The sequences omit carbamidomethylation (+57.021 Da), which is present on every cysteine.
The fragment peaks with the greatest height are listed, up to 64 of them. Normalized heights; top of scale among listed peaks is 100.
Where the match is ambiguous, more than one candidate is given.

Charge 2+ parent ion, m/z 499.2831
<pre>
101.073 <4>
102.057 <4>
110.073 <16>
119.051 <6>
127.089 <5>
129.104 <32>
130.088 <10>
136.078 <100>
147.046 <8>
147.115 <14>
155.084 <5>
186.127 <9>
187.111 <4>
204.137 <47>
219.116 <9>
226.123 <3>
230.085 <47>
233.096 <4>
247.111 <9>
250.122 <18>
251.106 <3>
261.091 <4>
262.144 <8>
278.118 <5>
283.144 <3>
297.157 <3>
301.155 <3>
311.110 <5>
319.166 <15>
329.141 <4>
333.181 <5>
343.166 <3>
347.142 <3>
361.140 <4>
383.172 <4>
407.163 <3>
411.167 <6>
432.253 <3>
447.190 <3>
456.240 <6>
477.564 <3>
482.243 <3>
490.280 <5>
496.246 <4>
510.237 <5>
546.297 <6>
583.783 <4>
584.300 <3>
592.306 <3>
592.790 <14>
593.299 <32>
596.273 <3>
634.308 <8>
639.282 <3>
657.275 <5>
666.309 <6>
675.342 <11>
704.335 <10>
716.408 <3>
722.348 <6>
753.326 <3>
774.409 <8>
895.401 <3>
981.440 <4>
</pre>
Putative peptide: QAAAAYFKK (prob. 0.35)
Observed mass: 996.552 Da
Peak assignments: 101.073 -> a1; 130.088 -> y1-NH3; 136.078 -> Imm-Y; 147.115 -> y1; 490.280 -> precursor-H2O²⁺

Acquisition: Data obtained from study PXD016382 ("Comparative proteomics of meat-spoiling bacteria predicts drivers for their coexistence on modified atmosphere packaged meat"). The sample: material: bacterial cells; medium: meat simulation medium; time: exponential growth phase. Protease used: trypsin. Spectra were recorded on Q Exactive HF-X using HCD fragmentation.